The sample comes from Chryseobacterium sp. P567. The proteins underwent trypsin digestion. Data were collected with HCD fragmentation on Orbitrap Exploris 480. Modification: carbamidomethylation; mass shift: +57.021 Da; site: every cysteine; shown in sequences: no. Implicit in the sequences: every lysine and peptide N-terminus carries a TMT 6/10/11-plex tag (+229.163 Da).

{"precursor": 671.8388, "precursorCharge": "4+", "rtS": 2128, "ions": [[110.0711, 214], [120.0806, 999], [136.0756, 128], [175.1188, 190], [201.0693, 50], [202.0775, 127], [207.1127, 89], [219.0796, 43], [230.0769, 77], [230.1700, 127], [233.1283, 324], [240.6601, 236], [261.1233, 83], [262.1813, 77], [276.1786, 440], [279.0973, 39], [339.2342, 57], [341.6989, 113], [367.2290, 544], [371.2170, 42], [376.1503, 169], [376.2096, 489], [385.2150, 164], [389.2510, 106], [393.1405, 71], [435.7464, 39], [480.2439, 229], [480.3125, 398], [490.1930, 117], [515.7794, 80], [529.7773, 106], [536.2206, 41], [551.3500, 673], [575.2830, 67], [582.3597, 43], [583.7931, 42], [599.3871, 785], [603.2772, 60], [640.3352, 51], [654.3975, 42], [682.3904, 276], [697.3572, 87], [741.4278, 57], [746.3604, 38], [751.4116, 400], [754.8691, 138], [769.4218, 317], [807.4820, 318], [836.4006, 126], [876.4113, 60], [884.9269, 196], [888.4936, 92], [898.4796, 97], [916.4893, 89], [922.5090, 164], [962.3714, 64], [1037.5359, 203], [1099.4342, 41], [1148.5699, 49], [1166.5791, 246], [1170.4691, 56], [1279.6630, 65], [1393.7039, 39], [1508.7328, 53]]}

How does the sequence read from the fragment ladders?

The neutral mass of the precursor (m/z 671.8388, 4+) is 2683.326 Da.

We read the y series from the C-terminus, starting from water plus a proton (19.018):
y1 175.1188: +156.1010 = R
y3 389.2510: +214.1322 = a gap, perhaps L/I + T
y5 599.3871: +210.1361 = a gap, perhaps L/I + P
y7 807.4820: +208.0949 = a gap, perhaps A + H
y8 922.5090: +115.0270 = D
y9 1037.5359: +115.0269 = D
y10 1166.5791: +129.0432 = E
y11 1279.6630: +113.0839 = L/I
y12 1393.7039: +114.0409 = N
y13 1508.7328: +115.0289 = D
Beyond the last y ion, up to the whole peptide (MH+): 1175.60 = unidentified residues

The b ladder begins at 1.007 (a proton) and is read from the N-terminus:
b1 367.2290: +366.2217 = H with the terminal +229.16
b2 480.3125: +113.0835 = L/I
b3 551.3500: +71.0375 = A
b4 682.3904: +131.0404 = M
b5 769.4218: +87.0314 = S
b6 916.4893: +147.0675 = F

Between the cleavages of b 916.4893 and y 1508.7328, by the precursor mass: 260.12 = a gap, perhaps L/I + M(+15.99), or P + Y

These steps get as far as HLAMSF{260.12}DNLEDD{208.0949}{210.1361}{214.1322}R, leaving the gaps open. Any L could be I.

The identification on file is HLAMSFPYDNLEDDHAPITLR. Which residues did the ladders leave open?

260.12: PY, 260.116 by calculation
208.0949: HA, 208.096 by calculation
210.1361: PI, 210.137 by calculation
214.1322: TL, 214.132 by calculation
Whole peptide: calculated 2683.327 Da, measured 2683.326.

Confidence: very high
Peak assignments:
- immonium H, 110.0711
- immonium F, 120.0806
- immonium Y, 136.0756
- y1, 175.1188
- int(MS-18), 201.0693
- int(MS), 219.0796
- int(DN), 230.0769
- intact tag, 230.1700
- int(PY-28), 233.1283
- b2^2+, 240.6601
- int(PY), 261.1233
- b3^2+, 276.1786
- int(YD), 279.0973
- a1, 339.2342
- b4^2+, 341.6989
- b1, 367.2290
- int(PYD), 376.1503
- b5-18^2+, 376.2096
- b5^2+, 385.2150
- y3, 389.2510
- int(YDN), 393.1405
- b2, 480.3125
- int(PYDN), 490.1930
- b3, 551.3500
- y10-17^2+, 575.2830
- y5-17, 582.3597
- y10^2+, 583.7931
- y5, 599.3871
- int(PYDNL), 603.2772
- y11^2+, 640.3352
- a4, 654.3975
- b4, 682.3904
- y12^2+, 697.3572
- a5, 741.4278
- y13-17^2+, 746.3604
- b5-18, 751.4116
- y13^2+, 754.8691
- b5, 769.4218
- y7, 807.4820
- y14^2+, 836.4006
- y15-17^2+, 876.4113
- y15^2+, 884.9269
- a6, 888.4936
- b6-18, 898.4796
- b6, 916.4893
- y8, 922.5090
- y9, 1037.5359
- y10, 1166.5791
- y11, 1279.6630
- y12, 1393.7039
- y13, 1508.7328